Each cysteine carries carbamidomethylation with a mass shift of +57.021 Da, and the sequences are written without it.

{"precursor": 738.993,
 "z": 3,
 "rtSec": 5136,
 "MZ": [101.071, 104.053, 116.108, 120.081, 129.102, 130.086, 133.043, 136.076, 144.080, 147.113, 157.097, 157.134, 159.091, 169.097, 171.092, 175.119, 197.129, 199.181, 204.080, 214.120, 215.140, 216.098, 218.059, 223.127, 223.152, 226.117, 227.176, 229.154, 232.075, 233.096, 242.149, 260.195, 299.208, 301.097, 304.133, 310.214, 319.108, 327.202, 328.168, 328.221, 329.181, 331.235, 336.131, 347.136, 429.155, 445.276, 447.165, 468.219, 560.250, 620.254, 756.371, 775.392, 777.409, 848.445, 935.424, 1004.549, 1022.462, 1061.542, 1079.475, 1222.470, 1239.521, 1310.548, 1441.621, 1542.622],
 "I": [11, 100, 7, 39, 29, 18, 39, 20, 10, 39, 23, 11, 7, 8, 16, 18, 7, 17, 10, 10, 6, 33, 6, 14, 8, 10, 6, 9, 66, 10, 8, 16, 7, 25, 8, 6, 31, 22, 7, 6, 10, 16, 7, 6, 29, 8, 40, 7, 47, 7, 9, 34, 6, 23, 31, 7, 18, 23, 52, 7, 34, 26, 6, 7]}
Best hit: (carb)-GMSQLITMACGSCSNENALK
Estimated probability: 0.99
PTMs: carbamylation on the N-terminus | Monoisotopic mass: 2213.9537 Da | Intensity explained: 74% | Cleavages seen: 15 of 19 | Protein match: 4-aminobutyrate aminotransferase, mitochondrial (ABAT, P80404) | Neutral mass: 2213.957 Da
Peak assignments: imm(Q) (101.07), imm(M) (104.05), y1-H2O (129.10), y1-NH3 (130.09), imm(C(cam)) (133.04), y1 (147.11), IT-H2O internal (197.13), LI-CO internal (199.18), a2 (204.08), IT internal (215.14), SQ internal (216.10), CG internal (218.06), LI internal (227.18), b2 (232.08), TM internal (233.10), QL internal (242.15), y2 (260.20), b3-H2O (301.10), TMA internal (304.13), LIT-H2O internal (310.21), b3 (319.11), LIT internal (328.22), SQL internal (329.18), y3 (331.24), MSQ internal (347.14), b4-H2O (429.16), y4 (445.28), b4 (447.17), y8²⁺ (468.22), b5 (560.25), y11²⁺ (620.25), b7-H2O (756.37), y7 (775.39), y8 (935.42), y9 (1022.46), y10 (1079.48), y11-NH3 (1222.47), y11 (1239.52), y12 (1310.55), y14 (1542.62)

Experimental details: Taxonomy: Homo sapiens. Conditions of this sample: material: liver tissue; method: LC-MS/MS, Q Exactive HF. The protein sample was treated with trypsin for digestion. Fragmentation technique: HCD.